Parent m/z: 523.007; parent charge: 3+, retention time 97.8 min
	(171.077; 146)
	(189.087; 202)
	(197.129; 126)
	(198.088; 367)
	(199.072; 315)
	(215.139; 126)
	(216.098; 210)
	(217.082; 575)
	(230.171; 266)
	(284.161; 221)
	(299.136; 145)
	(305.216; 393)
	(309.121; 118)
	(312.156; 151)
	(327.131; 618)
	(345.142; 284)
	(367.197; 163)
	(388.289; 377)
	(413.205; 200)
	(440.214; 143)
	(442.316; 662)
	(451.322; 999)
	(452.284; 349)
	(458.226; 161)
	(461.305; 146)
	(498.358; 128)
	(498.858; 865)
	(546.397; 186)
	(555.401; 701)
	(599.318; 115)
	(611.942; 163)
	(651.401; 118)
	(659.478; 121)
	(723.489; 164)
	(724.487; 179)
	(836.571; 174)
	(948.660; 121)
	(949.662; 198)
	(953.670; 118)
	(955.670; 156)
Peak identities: 451.32 is y1 | 442.32 is y2^2+ | 498.86 is y3^2+ | 555.40 is y4^2+ | 611.94 is y5^2+ | 216.10 is b3 | 345.14 is b4 | 458.23 is b5 | 198.09 is b3-H2O | 327.13 is b4-H2O | 440.21 is b5-H2O | 189.09 is int. SE-CO | 199.07 is int. SE-H2O | 217.08 is int. SE | 546.40 is int. LK[TMTpro] | 659.48 is int. ILK[TMTpro] | 305.22 is cleaved tag
ID: GASEIILK[TMTpro]K[TMTpro]
How sure: 65%
Lower-ranked matches: GASEILLK[TMTpro]K[TMTpro] (prob. 30%)
Neutral mass: 1565.999 Da

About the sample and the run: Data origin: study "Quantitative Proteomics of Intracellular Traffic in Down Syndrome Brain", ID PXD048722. Organism(s): Mus musculus. Sample conditions: strain: Ts65Dn x B6C3F1 offspring; material: cerebral cortex synaptic fraction; extract: Triton-insoluble synaptic fraction. Peptides were generated by digestion with trypsin. The mass spectrometer was Orbitrap Fusion.